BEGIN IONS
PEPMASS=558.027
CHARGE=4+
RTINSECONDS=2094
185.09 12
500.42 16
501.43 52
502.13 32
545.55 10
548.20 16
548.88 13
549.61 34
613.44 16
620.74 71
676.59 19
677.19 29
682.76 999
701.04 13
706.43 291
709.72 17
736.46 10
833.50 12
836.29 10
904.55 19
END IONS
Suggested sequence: LAGELHQEQENYKNAESLR
Posterior probability: 0.90
Mods: none
Explained intensity: 81%
Cleavages seen: 2 of 18
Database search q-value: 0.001
Neutral mass: 2228.079 Da
Residues the ladder does not order: L1-A2, G3-E4, L5-R19
Assigned peaks:
y_15(3+) 620.74
y_17(3+) 682.76
y_18(3+) or b_12(2+) 706.43

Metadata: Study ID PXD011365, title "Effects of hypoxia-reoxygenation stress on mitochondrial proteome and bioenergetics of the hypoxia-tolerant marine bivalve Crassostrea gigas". Source species: Magallana gigas. Proteins were digested with trypsin. Fragmentation mode: CID. Expect fragment mass errors of up to 0.5 m/z.